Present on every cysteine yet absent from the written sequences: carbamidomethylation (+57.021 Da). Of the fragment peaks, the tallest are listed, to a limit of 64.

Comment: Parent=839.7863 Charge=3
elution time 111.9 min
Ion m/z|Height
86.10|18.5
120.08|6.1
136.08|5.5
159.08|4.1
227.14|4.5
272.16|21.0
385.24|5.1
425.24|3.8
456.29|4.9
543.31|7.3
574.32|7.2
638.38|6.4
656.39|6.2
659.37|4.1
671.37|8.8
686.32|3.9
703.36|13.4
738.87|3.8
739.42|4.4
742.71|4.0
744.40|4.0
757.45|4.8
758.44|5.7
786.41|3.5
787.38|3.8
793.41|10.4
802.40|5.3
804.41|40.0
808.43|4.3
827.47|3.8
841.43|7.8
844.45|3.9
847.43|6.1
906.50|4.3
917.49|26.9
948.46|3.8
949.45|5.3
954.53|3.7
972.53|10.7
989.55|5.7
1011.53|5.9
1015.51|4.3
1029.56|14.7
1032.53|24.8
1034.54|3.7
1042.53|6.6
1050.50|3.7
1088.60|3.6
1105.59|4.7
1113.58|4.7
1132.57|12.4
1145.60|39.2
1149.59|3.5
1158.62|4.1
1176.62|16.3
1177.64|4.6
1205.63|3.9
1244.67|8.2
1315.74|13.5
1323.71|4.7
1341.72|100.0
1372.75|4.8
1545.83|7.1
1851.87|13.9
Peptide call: SALIASLTSQGFPVLDLTENELAK (firm)
PTMs: none
Chemical formula: C112H185N27O38
Precursor mass error: -0.1 ppm
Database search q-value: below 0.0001
Protein match: L-threonine dehydratase (ilvA, C3K3R6)
Residues: 383-406
Organism: Pseudomonas fluorescens
Measured neutral mass: 2516.337 Da
Ions assigned: 1341.72 y12 | 804.41 y7 | 1145.60 y10 | 917.49 y8 | 1032.53 y9 | 272.16 b3 | 86.10 imm L/I | 1176.62 b12 | 1029.56 b11 | 703.36 y6 | 972.53 b10 | 671.37 y12(2+) | 1244.67 y11 | 543.31 b6 | 574.32 y5 | 1545.83 y14 | 638.38 b7-H2O | 656.39 b7 | 120.08 imm F | 1011.53 b11-H2O | 385.24 b4 | 456.29 b5 | 1372.75 b14 | 757.45 b8 | 1323.71 y12-H2O | 1015.51 y9-NH3 | 1158.62 b12-H2O | 159.08 b2 | 425.24 int PVLD | 787.38 y7-NH3 | 954.53 b10-H2O | 786.41 y7-H2O

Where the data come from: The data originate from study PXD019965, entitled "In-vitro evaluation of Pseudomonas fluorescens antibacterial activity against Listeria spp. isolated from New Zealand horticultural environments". This one is from Pseudomonas fluorescens. Enzyme used for proteolysis: trypsin. Acquisition was done on TripleTOF 6600.